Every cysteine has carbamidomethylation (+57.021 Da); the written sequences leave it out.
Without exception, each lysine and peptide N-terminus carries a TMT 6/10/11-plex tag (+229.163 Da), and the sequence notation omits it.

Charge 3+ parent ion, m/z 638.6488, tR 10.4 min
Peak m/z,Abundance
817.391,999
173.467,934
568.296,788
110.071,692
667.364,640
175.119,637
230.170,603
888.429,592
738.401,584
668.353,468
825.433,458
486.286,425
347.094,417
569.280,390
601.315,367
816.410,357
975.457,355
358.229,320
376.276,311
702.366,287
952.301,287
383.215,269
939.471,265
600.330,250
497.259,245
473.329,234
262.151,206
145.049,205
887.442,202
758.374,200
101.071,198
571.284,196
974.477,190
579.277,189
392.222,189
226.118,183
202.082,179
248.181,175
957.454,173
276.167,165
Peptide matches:
  QQN(+0.98)TDASNSAVANAHR (95%)
Modifications: deamidation on N3
Theoretical neutral mass: 1912.9190 Da
Error: +2.9 ppm
Share of listed intensity explained: 61%
Bonds covered: 14 of 15
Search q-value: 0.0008
Protein match: Chromatin modification-related protein (CTHT_0006750, G0RYH9)
Residues: 564-579
Taxon: Chaetomium thermophilum
Measured neutral mass: 1912.925 Da
Marked peaks:
101.071 → Q immonium
110.071 → H immonium
175.119 → y1
202.082 → internal-SN
230.170 → cleaved tag
358.229 → b1
383.215 → y3
486.286 → b2
497.259 → y4
568.296 → y5
601.315 → b3
667.364 → y6
702.366 → b4
738.401 → y7
817.391 → b5
825.433 → y8
888.429 → b6
939.471 → y9
957.454 → b7-H2O
975.457 → b7

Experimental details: The sample was prepared from Thermochaetoides thermophila. Conditions of this sample: strain: CGMCC 3.17990; material: mycelium; medium: CCM medium; time: 3 days growth; temperature: 30, 50 and 55 °C mixed in one TMT set; fraction: 1. Digest: trypsin. Instrument and fragmentation method: Q Exactive Plus, HCD.